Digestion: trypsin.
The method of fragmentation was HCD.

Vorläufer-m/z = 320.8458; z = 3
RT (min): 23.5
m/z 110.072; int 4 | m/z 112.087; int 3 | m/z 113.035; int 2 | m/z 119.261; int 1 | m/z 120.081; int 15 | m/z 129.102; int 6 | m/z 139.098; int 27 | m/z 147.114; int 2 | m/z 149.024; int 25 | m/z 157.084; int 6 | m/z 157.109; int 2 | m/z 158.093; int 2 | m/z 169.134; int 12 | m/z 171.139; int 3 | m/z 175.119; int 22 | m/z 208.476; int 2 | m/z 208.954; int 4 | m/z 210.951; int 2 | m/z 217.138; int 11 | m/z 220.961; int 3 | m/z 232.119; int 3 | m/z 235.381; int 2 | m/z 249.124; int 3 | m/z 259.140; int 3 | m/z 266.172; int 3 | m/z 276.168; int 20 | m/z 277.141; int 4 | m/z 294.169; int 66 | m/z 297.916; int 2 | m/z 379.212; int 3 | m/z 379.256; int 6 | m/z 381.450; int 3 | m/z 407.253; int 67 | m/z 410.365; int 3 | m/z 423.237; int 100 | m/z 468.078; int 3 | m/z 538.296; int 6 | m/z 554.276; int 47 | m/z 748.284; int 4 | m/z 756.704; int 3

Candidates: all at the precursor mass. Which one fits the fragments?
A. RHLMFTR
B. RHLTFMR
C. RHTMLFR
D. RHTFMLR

RHLMFTR, candidate A. Matched b and y ions per candidate: 7 for A, 4 for B, 2 for C and 2 for D.

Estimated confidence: very strong, 99%
Ion assignments: 423.237 -> y3, 407.253 -> b3, 294.169 -> b2, 554.276 -> y4, 175.119 -> y1, 276.168 -> y2, 120.081 -> immonium F, 379.256 -> a3, 538.296 -> b4, 277.141 -> b2-NH3, 110.072 -> immonium H, 249.124 -> internal-FT, 266.172 -> a2, 259.140 -> y2-NH3, 112.087 -> immonium R-NH3, 158.093 -> y1-NH3, 157.109 -> y1-H2O